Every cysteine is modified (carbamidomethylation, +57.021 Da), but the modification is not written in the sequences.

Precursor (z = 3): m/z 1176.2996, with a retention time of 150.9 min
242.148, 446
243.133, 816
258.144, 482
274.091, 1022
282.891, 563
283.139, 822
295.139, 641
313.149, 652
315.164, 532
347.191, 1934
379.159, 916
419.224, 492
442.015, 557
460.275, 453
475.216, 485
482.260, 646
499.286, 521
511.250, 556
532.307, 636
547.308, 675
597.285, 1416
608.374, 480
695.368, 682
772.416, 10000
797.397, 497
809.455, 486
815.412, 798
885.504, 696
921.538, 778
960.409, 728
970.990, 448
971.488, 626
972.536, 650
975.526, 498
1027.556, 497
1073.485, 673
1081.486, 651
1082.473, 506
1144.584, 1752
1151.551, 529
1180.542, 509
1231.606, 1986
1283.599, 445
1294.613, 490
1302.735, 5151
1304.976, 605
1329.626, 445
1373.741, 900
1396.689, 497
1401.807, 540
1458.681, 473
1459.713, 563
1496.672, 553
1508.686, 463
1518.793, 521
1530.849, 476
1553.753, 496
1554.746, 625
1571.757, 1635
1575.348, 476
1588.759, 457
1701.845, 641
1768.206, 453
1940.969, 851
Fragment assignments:
y4: 419.224
y5: 532.307
y6: 695.368
y8: 921.538
y12: 1302.735
y13: 1401.807
y14: 1530.849
b3: 379.159
y5-NH3++: 258.144
b4-NH3: 475.216
b9-H2O: 1081.486
b9-NH3: 1082.473
b10-H2O: 1180.542
b11-NH3: 1294.613
internal-PNA: 283.139
internal-PNAVLL: 608.374
Peptide matches:
#1 QSYLESYDIVLVKDETLEVPNAVLLYLTGNK (confidence 0.90)
Calculated monoisotopic mass: 3525.8494 Da | Cleavages seen: 8 of 30 | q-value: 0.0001 | From protein: 5'-nucleotidase (NT5C3B, A0A671XPD1) | Location: 266-296 | Stretches of unproven order: Q1-Y3, L4-L17, P20-V23, T28-K31

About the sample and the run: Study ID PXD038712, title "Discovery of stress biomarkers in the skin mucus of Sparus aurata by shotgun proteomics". The material is from Sparus aurata. Experimental condition: material: skin mucus; treatment: hypoxia. Protease used: trypsin. Tandem mass spectra were obtained on Q Exactive.